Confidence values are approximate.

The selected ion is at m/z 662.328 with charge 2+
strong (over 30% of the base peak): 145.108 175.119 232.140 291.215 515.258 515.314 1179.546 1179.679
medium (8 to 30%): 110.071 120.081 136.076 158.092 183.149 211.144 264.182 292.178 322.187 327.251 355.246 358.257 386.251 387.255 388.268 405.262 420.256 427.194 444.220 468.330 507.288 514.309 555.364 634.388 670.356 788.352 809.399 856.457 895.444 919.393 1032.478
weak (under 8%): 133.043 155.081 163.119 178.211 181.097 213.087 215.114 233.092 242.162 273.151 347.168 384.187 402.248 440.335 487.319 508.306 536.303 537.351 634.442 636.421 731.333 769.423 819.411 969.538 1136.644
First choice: (+144.10)-FLMGTDAPDGR
Probability correct: 99%
Modifications: an iTRAQ 4-plex tag on the N-terminus
Matched intensity: 49%
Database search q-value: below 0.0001
Source protein: Inactive C-alpha-formylglycine-generating enzyme 2 (Sumf2, Q8BPG6)
Protein positions: 46-56
Taxon: Mus musculus
Stretches of unproven order: T5-D6
Peak assignments: imm. F 120.081, whole tag 145.108, y(1)-NH3 158.092, y(1) 175.119, internal-PD 213.087, y(2)-NH3 215.114, y(2) 232.140, a(1) 264.182, b(1) 292.178, y(3) 347.168, b(2)-H2O 387.255, b(2) 405.262, y(4)-NH3 427.194, y(4) 444.220, a(3) 508.306, y(5) 515.258, b(3) 536.303, y(7) 731.333, y(8) 788.352, b(6) 809.399, y(9) 919.393, y(10) 1032.478

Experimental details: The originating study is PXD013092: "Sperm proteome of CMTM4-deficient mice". The sample was sourced from Mus musculus. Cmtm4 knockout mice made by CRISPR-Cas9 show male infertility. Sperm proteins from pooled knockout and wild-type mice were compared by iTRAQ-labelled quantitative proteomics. Experimental condition: material: sperm; itraq mix: Cmtm4 knockout and wild type. The digestion used trypsin. What were the spectra measured on? Q Exactive.